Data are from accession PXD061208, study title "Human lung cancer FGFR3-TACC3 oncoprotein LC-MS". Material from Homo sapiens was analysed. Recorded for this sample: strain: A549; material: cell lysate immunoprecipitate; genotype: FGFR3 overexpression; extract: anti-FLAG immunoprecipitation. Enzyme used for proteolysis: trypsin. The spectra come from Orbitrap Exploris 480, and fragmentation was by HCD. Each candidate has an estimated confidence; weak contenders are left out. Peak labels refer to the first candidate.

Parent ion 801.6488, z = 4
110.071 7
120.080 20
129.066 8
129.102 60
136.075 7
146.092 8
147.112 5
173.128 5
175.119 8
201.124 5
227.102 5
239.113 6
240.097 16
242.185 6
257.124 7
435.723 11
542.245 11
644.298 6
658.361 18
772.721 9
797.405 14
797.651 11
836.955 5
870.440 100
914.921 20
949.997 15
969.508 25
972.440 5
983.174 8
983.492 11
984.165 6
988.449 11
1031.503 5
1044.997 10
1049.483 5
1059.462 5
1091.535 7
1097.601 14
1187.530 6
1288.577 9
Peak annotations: 120.080 [immonium F], 129.066 [GA internal], 173.128 [SL-CO internal], 175.119 [y1], 201.124 [SL internal], 227.102 [PE internal], 239.113 [b2-H2O], 240.097 [b2-NH3], 242.185 [LK internal], 257.124 [b2], 435.723 [y9++], 542.245 [PESLD internal], 644.298 [b12-H2O++], 658.361 [y7], 836.955 [y16++], 870.440 [y9], 914.921 [b17-H2O++], 949.997 [y18++], 969.508 [y10], 972.440 [b9-NH3], 988.449 [b18-H2O++], 1044.997 [b19-H2O++], 1059.462 [b10-NH3], 1097.601 [y11], 1187.530 [b11-NH3], 1288.577 [b12-NH3]
Peptide call: QQSTSSDRVSQTPESLDFLKVPDQGAAGVR, probability 90%
Modified residues: none
Explained intensity: 69%
Bonds covered: 8 of 29
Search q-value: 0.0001
Source protein: Unconventional myosin-Ie (MYO1E, Q12965)
Residues whose order the peaks leave open: S3-T12, P13-E14, S15-L19, P22-D23, Q24-V29